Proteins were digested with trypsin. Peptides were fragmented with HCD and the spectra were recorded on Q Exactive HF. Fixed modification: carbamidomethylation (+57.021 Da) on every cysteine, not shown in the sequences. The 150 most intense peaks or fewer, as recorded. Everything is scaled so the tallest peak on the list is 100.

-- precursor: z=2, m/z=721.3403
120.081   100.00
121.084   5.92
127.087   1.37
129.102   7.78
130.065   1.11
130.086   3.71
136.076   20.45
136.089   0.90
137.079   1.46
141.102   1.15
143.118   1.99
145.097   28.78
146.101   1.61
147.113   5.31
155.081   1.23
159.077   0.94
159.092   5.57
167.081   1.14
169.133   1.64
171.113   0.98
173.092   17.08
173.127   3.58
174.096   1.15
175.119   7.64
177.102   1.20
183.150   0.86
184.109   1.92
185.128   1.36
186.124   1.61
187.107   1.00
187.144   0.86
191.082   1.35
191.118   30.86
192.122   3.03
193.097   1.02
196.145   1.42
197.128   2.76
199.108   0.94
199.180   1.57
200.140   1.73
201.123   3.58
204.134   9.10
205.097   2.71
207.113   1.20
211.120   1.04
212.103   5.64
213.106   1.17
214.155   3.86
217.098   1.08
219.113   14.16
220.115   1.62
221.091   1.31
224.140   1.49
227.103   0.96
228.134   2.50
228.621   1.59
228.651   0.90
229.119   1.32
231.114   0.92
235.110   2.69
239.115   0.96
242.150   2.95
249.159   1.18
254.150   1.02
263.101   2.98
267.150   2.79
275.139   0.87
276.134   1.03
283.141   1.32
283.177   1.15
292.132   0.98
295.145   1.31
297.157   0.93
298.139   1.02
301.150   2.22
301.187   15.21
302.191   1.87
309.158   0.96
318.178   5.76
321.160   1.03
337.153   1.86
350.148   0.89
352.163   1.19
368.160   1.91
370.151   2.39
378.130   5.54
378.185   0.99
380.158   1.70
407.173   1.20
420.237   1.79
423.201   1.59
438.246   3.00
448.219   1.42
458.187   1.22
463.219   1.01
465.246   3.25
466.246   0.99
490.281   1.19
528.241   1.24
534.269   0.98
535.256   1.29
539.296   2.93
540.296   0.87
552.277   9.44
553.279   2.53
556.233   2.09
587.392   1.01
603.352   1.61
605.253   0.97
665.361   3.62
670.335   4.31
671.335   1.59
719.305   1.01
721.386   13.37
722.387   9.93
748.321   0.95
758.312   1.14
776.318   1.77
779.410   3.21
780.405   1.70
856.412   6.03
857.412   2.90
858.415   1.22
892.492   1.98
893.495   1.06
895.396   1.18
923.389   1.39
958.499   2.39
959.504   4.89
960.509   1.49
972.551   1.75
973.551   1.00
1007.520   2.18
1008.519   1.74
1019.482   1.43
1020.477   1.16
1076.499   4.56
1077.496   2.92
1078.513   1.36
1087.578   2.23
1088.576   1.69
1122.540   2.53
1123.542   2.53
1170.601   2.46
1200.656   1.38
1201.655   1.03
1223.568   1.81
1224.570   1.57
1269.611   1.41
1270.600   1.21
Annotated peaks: 147.113 = y1 +K, 204.134 = y2 +G, 301.187 = y3 +P, 438.246 = y4 +H, 539.296 = y5 +T, 670.335 = y6 +M, 856.412 = y7 +W, 1019.482 = y8 +Y, 1076.499 = y9 +G, 1223.568 = y10 +F, 219.113 = b2 +AF, 423.201 = b4 +FG, 129.102 = y1-H2O, 130.086 = y1-NH3, 186.124 = y2-H2O, 187.107 = y2-NH3, 283.177 = y3-H2O, 420.237 = y4-H2O, 191.118 = a2, 127.087 = internal PG-CO, 155.081 = internal PG, 177.102 = internal FG-CO, 193.097 = internal GY-CO, 205.097 = internal FG, 211.120 = internal TH-CO, 221.091 = internal GY, 239.115 = internal TH, 267.150 = internal FF-CO, 295.145 = internal FF, 350.148 = internal YW, 352.163 = internal FFG, 368.160 = internal FGY, 407.173 = internal GYW, 556.233 = internal WMTH, 120.081 = immonium F, 136.076 = immonium Y, 159.092 = immonium W, 121.084 = immonium F+i, 137.079 = immonium Y+i, 192.122 = a2+i, 220.115 = b2+i, 302.191 = y3+i, 540.296 = y5+i, 671.335 = y6+i, 857.412 = y7+i, 858.415 = y7+2i, 1020.477 = y8+i, 1077.496 = y9+i, 1224.570 = y10+i
Candidate: AFFGYWMTHPGK - 0.99
PTMs: none
Elemental formula: C71H92N16O15S
Explained intensity: 53%
Backbone bonds with an ion: 10 of 11
Order not shown by the fragments: A1-F2
Probable co-eluting peptide: TAFDDLNISFNGK, charge 2, m/z 721.35; its peaks: 173.092 = b2, 318.178 = y3, 465.246 = y4, 552.277 = y5, 665.361 = y6, 779.410 = y7, 892.492 = y8, 1007.520 = y9, 1122.540 = y10, 1269.611 = y11